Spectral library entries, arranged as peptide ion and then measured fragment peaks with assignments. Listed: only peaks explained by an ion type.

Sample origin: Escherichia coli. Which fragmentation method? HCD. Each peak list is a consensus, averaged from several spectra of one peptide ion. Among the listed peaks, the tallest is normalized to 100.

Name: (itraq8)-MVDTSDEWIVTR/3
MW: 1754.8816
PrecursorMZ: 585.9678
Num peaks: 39
102.055 22 E immonium
104.053 10 M immonium
158.093 8 y1-NH3
159.092 100 W immonium
171.077 9 TS-H2O internal
175.119 40 y1
185.056 4 SD-H2O internal
189.087 8 TS internal
199.072 8 DT-H2O internal
201.124 5 VT internal
203.066 6 SD internal
215.102 8 VD internal
217.082 10 DT internal
245.077 6 DE internal
259.140 17 y2-NH3
272.176 10 WI-CO internal
276.167 22 y2
300.171 4 WI internal
305.210 16 tag ion
332.109 4 SDE internal
358.209 6 y3-NH3
375.236 54 y3
408.256 11 a1
431.157 4 DEW internal
436.251 75 b1
488.320 55 y4
507.325 5 a2
535.321 24 b2
650.347 37 b3
674.400 37 y5
733.385 5 b4-H2O
751.394 5 b4
785.430 6 y6-H2O
803.443 17 y6
918.469 15 y7
953.453 15 b6
1005.501 10 y8
1082.496 13 b7
1106.546 4 y9
Probability: 99%

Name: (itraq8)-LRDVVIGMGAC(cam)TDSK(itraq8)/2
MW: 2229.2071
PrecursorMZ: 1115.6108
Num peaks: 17
305.212 47 tag ion
418.296 31 b1
451.319 96 y1
538.352 100 y2
623.372 14 b9++
672.402 25 b3-NH3
689.428 31 b3
771.473 13 b4-NH3
870.537 19 b5-NH3
887.567 18 b5
972.662 22 a6
1000.656 20 b6
1106.612 19 p-H2O++
1160.731 14 a8
1188.717 15 b8
1230.577 17 y9
1692.885 82 b13
Probability: 99%